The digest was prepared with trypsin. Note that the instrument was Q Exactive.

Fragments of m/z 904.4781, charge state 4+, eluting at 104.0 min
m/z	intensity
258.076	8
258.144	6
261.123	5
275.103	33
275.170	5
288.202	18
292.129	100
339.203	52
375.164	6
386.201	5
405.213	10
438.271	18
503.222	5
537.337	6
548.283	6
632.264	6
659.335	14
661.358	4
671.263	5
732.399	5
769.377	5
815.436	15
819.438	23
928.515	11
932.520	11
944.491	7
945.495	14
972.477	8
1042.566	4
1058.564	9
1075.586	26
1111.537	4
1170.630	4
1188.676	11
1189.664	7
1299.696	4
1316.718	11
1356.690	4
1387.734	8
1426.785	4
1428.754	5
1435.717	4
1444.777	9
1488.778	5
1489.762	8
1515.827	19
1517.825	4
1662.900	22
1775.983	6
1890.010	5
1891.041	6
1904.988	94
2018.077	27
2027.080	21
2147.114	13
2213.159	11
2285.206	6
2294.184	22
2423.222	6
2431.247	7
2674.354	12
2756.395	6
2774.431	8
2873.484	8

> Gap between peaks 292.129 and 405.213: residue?
The interval measures 113.084 and matches leucine or isoleucine (L/I), residue mass 113.084.

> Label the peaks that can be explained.
258.144 y2-NH3+; 275.103 b2-NH3+; 275.170 y2+; 292.129 b2+; 339.203 int(QLP); 386.201 y3-H2O+; 405.213 b3+; 438.271 int(PIQV); 537.337 int(PIQVV); 659.335 y6+; 815.436 y7+; 928.515 y8+; 1058.564 y9-NH3+; 1075.586 y9+; 1188.676 y10+; 1299.696 y11-NH3+; 1316.718 y11+; 1426.785 y12-H2O+; 1444.777 y12+; 1515.827 y13+; 1662.900 y14+; 1775.983 y15+; 1890.010 y16+; 2027.080 y17+; 2213.159 y18+; 2431.247 y20+; 2674.354 y22+; 2756.395 y23-NH3+

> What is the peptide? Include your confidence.
- YQLPIQVVNEFAWHNLFAQQLFIRPSAEQK	99%

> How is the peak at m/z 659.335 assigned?
The peak at m/z 659.335 belongs to y6+, i.e. the last 6 residues (PSAEQK), charge 1+.

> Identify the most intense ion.
m/z 292.129 is labelled b2+, which refers to the first 2 residues (YQ), charge 1+.